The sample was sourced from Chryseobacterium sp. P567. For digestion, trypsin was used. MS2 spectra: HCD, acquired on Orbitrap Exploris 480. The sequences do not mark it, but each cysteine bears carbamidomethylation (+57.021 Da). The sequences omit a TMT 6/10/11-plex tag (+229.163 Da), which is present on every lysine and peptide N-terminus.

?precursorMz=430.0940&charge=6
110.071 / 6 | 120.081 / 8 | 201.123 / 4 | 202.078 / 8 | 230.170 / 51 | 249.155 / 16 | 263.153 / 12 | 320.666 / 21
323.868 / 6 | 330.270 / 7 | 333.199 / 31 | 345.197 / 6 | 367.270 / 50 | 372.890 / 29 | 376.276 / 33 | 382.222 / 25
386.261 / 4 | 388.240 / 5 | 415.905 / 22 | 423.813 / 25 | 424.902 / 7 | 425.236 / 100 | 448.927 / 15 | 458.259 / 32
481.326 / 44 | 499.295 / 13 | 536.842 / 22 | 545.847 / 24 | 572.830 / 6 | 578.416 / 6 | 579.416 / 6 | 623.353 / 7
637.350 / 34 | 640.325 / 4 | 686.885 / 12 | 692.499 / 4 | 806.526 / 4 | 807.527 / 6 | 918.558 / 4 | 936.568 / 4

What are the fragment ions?
376.276 y1; 367.270 y2++; 423.813 y3++; 481.326 y4++; 545.847 y5++; 388.240 b2; 263.153 b3++; 640.325 b4; 320.666 b4++; 499.295 b5++; 333.199 b5+++; 572.830 b6++; 382.222 b6+++; 637.350 b7++; 425.236 b7+++; 686.885 b8++; 458.259 b8+++; 536.842 y5-H2O++; 110.071 imm. H; 120.081 imm. F; 230.170 intact tag

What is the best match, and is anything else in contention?
ASHDKFEVLEDLKK
Confidence: confident
Lower-ranked matches: none in contention